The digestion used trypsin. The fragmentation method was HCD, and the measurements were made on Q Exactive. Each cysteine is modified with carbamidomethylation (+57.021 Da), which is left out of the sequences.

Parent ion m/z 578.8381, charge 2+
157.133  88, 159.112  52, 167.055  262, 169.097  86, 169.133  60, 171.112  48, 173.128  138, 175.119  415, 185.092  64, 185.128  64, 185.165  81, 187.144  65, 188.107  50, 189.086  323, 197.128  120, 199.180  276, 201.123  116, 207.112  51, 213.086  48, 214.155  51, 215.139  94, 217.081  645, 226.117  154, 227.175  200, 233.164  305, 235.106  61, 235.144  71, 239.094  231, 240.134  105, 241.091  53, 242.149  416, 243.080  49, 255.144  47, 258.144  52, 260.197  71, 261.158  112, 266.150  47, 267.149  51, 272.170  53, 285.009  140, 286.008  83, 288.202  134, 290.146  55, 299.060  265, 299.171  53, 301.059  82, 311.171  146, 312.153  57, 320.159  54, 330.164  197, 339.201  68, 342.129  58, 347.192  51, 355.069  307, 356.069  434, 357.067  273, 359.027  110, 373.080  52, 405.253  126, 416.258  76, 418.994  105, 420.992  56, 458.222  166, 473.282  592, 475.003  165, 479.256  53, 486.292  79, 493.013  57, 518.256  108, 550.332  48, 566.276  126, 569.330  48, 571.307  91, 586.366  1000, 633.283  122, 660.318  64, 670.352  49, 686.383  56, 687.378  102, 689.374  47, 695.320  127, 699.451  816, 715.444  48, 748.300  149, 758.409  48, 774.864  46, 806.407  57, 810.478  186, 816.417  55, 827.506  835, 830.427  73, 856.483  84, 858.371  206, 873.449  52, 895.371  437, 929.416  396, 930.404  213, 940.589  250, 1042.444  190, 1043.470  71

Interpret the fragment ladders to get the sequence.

The precursor's neutral mass is 1155.662 Da, given m/z 578.8381 and charge 2+.

y series, read from the C-terminus, starting from water plus a proton (19.018):
y1 175.119: +156.101 = R
y2 288.202: +113.083 = L/I
y3 416.258: +128.056 = Q
y4 473.282: +57.024 = G
y5 586.366: +113.084 = L/I
y6 699.451: +113.085 = L/I
y7 827.506: +128.055 = Q
y8 940.589: +113.083 = L/I
What remains between the final y ion and the whole peptide (MH+)? 216.08 = a gap (could be D + T, or E + S, in either order)

b-ion ladder, read starting at the N-terminus, from a single proton (1.007):
b2 217.081: +216.074 = a gap (could be D + T, or E + S, in either order)
b3 330.164: +113.083 = L/I
b4 458.222: +128.058 = Q
b5 571.307: +113.085 = L/I

So far the sequence reads [216.074 Da]LQLLGQLR, with masses in place of the unread parts. L is written for L/I.

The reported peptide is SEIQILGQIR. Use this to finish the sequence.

216.074: SE, 216.075 by calculation
Total: 1155.661 Da calculated, 1155.662 Da from the precursor.

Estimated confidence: 99%
Peak assignments:
ion	m/z
y1	175.119
a2	189.086
b2	217.081
y2	288.202
int LGQ	299.171
b3-18	312.153
b3	330.164
y3	416.258
b4	458.222
y4	473.282
b5	571.307
y5	586.366
y6	699.451
y7-17	810.478
y7	827.506
y8	940.589